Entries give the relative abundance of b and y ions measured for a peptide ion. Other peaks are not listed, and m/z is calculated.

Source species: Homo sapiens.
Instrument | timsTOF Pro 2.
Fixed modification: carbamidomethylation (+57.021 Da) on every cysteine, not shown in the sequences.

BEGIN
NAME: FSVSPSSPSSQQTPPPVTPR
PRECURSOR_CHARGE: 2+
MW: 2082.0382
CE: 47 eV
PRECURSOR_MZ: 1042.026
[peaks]
(373.219,1.00) <y3>
(421.208,0.27) <b4>
(569.341,0.89) <y5>
(666.393,0.44) <y6>
(692.325,0.56) <b7>
(763.446,0.77) <y7>
(864.494,0.92) <y8>
(876.410,0.68) <b9>
(992.552,0.50) <y9>
(1091.500,0.64) <b11>
(1320.607,0.84) <b13>
(1391.728,0.53) <y13>
END

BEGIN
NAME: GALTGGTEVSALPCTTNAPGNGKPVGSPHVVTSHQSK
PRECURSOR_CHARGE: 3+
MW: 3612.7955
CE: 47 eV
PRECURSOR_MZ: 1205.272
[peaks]
(344.175,0.60) <y6++>
(400.219,0.92) <b5>
(687.331,0.08) <b8>
(786.399,0.86) <b9>
(873.431,0.85) <b10>
(944.468,0.36) <b11>
(957.003,0.78) <y19++>
(1022.538,0.75) <y9>
(1119.591,0.49) <y10>
(1206.623,1.00) <y11>
(1415.683,0.73) <b15>
END

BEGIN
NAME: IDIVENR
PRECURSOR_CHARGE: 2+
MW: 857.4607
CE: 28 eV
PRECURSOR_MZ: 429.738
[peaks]
(289.162,0.24) <y2>
(342.202,0.46) <b3>
(418.204,0.29) <y3>
(517.273,0.43) <y4>
(630.357,1.00) <y5>
(684.356,0.30) <b6>
(745.384,0.68) <y6>
END